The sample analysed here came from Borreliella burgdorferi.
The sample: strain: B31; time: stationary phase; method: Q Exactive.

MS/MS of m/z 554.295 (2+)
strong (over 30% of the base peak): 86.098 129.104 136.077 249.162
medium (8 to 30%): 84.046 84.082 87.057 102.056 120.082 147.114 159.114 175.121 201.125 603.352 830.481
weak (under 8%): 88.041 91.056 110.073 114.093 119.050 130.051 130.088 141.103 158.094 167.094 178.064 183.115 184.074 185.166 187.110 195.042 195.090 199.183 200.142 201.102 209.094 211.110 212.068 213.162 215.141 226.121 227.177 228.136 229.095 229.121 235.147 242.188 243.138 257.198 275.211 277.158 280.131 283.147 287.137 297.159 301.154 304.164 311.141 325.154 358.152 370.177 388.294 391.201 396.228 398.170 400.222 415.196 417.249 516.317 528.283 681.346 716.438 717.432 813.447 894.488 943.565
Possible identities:
  YNNIGRN(deam)KK (firm, 99%)
Modifications: deamidation on N7 | Theoretical neutral mass: 1106.5833 Da | Explained intensity: 50% | Bond coverage: 5 of 8 | Neutral mass: 1106.575 Da | Stretches of unproven order: Y1-N2, G5-N7
Identified fragments:
ion	m/z
imm K-NH3	84.082
imm L/I	86.098
imm N	87.057
y1-H2O+	129.104
y1-NH3+	130.088
imm Y	136.077
y1+	147.114
y2-H2O+	257.198
y2+	275.211
y5+	603.352
y6+	716.438
y6+ M+1	717.432
y7-NH3+	813.447
y7+	830.481